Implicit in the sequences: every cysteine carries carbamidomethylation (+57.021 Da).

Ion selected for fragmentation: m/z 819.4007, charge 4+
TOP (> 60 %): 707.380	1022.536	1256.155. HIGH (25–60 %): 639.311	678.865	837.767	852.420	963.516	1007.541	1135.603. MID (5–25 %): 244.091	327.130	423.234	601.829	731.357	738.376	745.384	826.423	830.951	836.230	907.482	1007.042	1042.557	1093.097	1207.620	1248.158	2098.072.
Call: NTDQASM(ox)PDNTAAQK(gg)VSHLLGINVTDFTR (90%)
Mods: oxidation on M7 and a diglycine remnant of ubiquitin on K15
Molecular formula: C136H220N42O50S
Intensity explained: 68%
Bond coverage: 12 of 28
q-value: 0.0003
From protein: Myosin-9 (Myh9, Q8VDD5)
Protein positions: 359-387
Protein's organism: Mus musculus
Neutral mass: 3273.574 Da
Residues whose order the peaks leave open: N1-M7, D9-N10, A13-Q14, K15-L19, G21-I22, T25-D26, F27-R29
Fragment matches: internal DQ 244.091, internal PDN 327.130, y3 423.234, y5 639.311, y6 738.376, y22(3+) 837.767, y7 852.420, y15(2+) 907.482, y17(2+) 1007.042, y17(2+) 13C 1007.541, y9 1022.536, y18(2+) 1042.557, y19(2+) 1093.097, y10 1135.603, y21(2+) 1207.620, y22(2+) 1256.155

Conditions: Source species: Mus musculus. Sample details: material: macrophages; treatment: vehicle (PBS); extract: K-ε-GG ubiquitin remnant peptide enrichment. The protein sample was treated with trypsin for digestion. Fragmentation: HCD; instrument: Q Exactive.